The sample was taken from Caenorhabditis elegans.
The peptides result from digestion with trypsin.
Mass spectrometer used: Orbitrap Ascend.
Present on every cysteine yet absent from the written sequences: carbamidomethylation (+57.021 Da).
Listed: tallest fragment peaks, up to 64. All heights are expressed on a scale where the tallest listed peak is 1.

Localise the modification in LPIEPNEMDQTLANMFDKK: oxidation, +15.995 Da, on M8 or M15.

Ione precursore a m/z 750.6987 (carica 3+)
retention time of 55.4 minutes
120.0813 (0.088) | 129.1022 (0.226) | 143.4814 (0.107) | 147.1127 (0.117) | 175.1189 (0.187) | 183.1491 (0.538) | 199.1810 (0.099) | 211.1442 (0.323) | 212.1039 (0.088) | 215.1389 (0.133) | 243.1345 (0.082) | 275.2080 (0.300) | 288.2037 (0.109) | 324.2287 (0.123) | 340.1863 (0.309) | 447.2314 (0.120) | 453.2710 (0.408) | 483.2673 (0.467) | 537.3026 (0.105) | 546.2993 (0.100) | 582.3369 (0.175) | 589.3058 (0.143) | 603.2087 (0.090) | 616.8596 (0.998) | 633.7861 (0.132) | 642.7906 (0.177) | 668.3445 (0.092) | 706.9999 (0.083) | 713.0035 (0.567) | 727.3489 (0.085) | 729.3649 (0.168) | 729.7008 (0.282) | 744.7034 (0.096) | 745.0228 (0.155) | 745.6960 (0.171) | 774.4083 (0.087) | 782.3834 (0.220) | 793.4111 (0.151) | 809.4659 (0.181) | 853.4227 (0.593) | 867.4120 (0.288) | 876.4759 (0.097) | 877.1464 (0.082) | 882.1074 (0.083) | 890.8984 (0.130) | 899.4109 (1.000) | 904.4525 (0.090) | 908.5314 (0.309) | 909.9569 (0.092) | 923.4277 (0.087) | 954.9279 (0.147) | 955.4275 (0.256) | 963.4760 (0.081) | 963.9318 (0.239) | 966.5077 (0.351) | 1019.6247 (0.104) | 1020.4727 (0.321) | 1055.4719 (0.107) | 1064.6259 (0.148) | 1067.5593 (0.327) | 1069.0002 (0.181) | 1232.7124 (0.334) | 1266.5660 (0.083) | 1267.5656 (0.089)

M8 accounts for y7 at 853.4227, y8 at 966.5077 and y9 at 1067.5593, which M15 cannot do. The site of modification is M8; the peptide is LPIEPNEM[Oxidation]DQTLANMFDKK.

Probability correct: 99%
Ion assignments:
899.41,y15++
853.42,y7
713.00,y18+++
183.15,a2
453.27,b4
966.51,y8
1067.56,y9
211.14,b2
1020.47,y17++
340.19,internal PIE
275.21,y2
867.41,y15-CH4SO++
729.70,p-CH4SO+++ isotope
955.43,y16-NH3++
963.93,y16++
129.10,y1-H2O
782.38,y6
1069.00,y18++
729.36,p-CH4SO+++
745.02,p-NH3+++
793.41,b7
954.93,y16-H2O++
589.31,y10-H2O++
215.14,internal TL
890.90,y15-NH3++
324.23,b3
147.11,y1
1055.47,b9
537.30,y4
668.34,y5
603.21,internal PNEM[Oxidation]D
1267.57,b11-H2O isotope
120.08,Imm-F
212.10,internal PN
1266.57,b11-H2O
243.13,internal IE